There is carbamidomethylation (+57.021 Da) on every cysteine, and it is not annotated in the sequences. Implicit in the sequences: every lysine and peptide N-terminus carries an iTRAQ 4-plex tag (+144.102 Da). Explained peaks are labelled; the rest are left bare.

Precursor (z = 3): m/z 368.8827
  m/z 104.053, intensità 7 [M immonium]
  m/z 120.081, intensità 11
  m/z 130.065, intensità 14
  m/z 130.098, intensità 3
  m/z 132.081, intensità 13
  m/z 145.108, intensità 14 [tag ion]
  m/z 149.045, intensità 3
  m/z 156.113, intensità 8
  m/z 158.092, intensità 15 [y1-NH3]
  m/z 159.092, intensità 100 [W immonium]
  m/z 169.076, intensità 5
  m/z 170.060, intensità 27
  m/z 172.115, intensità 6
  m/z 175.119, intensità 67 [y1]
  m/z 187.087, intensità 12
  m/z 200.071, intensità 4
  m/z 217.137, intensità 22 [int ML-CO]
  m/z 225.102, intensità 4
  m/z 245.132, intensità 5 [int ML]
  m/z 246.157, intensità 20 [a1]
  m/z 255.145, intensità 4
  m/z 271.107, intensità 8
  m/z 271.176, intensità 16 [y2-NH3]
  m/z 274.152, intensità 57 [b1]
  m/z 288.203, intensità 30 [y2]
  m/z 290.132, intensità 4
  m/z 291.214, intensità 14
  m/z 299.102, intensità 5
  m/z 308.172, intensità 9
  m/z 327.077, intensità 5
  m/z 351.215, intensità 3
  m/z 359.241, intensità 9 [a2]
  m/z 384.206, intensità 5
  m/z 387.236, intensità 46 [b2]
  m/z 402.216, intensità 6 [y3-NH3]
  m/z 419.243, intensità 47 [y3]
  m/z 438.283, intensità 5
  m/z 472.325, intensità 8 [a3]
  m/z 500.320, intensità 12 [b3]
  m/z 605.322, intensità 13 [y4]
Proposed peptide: ELLWMLR
Probability: 99%
Not ruled out: -
Error: -1.9 ppm | Explained intensity: 74% | Backbone bonds with an ion: 6 of 6 | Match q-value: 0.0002 | Protein: Izumo sperm-egg fusion protein 1 (Izumo1, Q9D9J7) | Position in protein: 110-116 | Species: Mus musculus | Measured neutral mass: 1103.626 Da

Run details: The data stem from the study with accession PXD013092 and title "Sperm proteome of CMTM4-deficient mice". Sample: Mus musculus. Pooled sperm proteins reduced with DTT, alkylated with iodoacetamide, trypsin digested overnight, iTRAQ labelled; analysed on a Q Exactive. Sample details: material: sperm; itraq mix: Cmtm4 knockout and wild type. Digested with trypsin. Run on Q Exactive.